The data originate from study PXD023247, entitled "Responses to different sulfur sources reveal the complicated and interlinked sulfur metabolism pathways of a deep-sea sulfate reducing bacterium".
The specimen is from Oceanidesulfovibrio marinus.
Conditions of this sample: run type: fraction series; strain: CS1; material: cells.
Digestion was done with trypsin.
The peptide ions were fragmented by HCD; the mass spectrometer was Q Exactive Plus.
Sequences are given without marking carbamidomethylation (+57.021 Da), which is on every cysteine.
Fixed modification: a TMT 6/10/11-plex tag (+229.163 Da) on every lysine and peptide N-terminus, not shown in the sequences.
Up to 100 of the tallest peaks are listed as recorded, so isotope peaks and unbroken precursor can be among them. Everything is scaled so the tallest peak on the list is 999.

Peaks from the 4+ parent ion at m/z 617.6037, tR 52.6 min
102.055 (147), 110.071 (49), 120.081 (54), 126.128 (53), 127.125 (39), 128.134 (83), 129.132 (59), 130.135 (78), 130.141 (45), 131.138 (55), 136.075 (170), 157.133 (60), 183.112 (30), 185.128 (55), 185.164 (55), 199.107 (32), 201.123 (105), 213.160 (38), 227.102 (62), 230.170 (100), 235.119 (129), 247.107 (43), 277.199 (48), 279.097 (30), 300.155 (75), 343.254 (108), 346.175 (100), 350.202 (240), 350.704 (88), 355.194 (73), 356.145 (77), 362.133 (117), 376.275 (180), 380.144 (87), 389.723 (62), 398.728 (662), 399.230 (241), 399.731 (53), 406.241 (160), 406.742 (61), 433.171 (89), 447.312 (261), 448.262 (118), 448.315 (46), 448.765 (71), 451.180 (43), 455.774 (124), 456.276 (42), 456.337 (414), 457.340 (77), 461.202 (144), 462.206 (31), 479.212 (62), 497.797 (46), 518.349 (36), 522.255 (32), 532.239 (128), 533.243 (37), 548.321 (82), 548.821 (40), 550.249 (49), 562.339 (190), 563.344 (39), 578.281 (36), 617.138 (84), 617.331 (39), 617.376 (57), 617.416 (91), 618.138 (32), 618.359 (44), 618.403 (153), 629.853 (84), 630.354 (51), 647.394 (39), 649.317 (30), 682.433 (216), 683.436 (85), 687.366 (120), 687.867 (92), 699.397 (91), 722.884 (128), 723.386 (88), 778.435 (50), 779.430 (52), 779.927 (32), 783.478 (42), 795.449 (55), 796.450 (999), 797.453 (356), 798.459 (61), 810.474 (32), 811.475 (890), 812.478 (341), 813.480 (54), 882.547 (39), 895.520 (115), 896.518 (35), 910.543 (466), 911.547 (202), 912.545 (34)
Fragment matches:
y1+ +K 376.275
y2+ +A 447.312
y3+ +D 562.339
y4+ +H 699.397
y4++ 350.202
y5+ +P 796.450
y5++ 398.728
y6+ +V 895.520
y6++ 448.262
y7++ +V 497.797
y8++ +T 548.321
y9++ +Y 629.853
y10++ +D 687.366
y11++ +A 722.884
y12++ +L 779.430
b1+ +I 343.254
b2+ +L 456.337
b4+ +PE 682.433
b5+ +E 811.475
b6+ +V 910.543
y5-H2O+ 778.435
y5-H2O++ 389.723
a5+ 783.478
a6+ 882.547
internal LA-CO 157.133
internal TV-H2O 183.112
internal LA 185.128
internal VL-CO 185.164
internal PE-CO 199.107
internal TV 201.123
internal VL 213.160
internal PE 227.102
internal PH 235.119
internal DY 279.097
internal LAD 300.155
internal PEE 356.145
internal DYT-H2O 362.133
internal DYT 380.144
internal ADYT 451.180
internal DYTV 479.212
imm(E) 102.055
imm(H) 110.071
imm(Y) 136.075
whole tag 230.170
reporter 126.128
reporter 127.125
reporter 128.134
reporter 129.132
reporter 130.135
reporter 130.141
reporter 131.138
y4++ isotope 350.704
y5++ isotope 399.230
y5++ 2nd isotope 399.731
y2+ isotope 448.315
y6++ isotope 448.765
b2+ isotope 457.340
y8++ isotope 548.821
y3+ isotope 563.344
y9++ isotope 630.354
b4+ isotope 683.436
y10++ isotope 687.867
y11++ isotope 723.386
y12++ isotope 779.927
y5+ isotope 797.453
y5+ 2nd isotope 798.459
b5+ isotope 812.478
b5+ 2nd isotope 813.480
y6+ isotope 896.518
b6+ isotope 911.547
b6+ 2nd isotope 912.545
ID: ILPEEVLADYTVVPHDAK, almost certain, 99%
Modifications: only the fixed ones; Elemental formula: C108[13C]8H185N23[15N]2O33; Calculated monoisotopic mass: 2466.3776 Da; Error: +3.3 ppm; Bond coverage: 16 of 17; Source protein: Nickel-dependent lactate racemase (larA, A0A6P1ZLZ9); Precursor neutral mass: 2466.386 Da; Order not shown by the fragments: P3-E4